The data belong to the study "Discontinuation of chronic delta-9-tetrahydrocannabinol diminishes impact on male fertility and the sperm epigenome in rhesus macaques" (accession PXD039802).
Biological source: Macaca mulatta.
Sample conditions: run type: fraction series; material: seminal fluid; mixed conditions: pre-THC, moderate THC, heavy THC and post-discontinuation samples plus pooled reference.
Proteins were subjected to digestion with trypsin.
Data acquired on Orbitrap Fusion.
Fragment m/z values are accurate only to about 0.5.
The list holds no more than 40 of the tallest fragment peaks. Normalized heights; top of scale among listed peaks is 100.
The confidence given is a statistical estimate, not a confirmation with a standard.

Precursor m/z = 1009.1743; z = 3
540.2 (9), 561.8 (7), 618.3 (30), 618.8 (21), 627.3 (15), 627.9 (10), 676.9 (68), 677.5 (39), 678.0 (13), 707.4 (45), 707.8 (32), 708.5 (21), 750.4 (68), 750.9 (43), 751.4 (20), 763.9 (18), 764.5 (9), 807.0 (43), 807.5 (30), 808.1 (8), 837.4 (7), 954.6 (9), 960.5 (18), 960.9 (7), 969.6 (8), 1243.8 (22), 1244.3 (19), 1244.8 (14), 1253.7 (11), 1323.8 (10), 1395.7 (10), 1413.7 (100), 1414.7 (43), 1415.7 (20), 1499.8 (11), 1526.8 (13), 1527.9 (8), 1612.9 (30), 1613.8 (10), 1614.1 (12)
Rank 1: [TMTpro]-AQGFTEDSIVFLPQTDK[TMTpro]C[Carbamidomethyl]MTE 90%
Modifications: a TMTpro tag on the N-terminus, a TMTpro tag on K17 and carbamidomethylation on C18; Formula: C120[13C]14H211N27[15N]4O43S2; Theoretical neutral mass: 3024.5070 Da; Explained intensity: 60%; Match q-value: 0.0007; Neutral mass: 3024.501 Da; Residues the ladder does not order: A1-I9, P13-K17, M19-E21
Labelled peaks:
m/z 540.2: y4
m/z 627.3: b9(2+)
m/z 676.9: b10(2+)
m/z 707.4: y9(2+)
m/z 750.4: b11(2+)
m/z 763.9: y10(2+)
m/z 807.0: b12(2+)
m/z 837.4: y11(2+)
m/z 954.6: y5-H2O
m/z 960.9: b15-H2O(2+)
m/z 1243.8: b17(2+)
m/z 1253.7: b9
m/z 1323.8: b18(2+)
m/z 1395.7: y9-H2O
m/z 1413.7: y9
m/z 1414.7: y9 iso1
m/z 1499.8: b11
m/z 1526.8: y10
m/z 1527.9: y10 iso1
m/z 1612.9: b12
m/z 1613.8: b12 iso1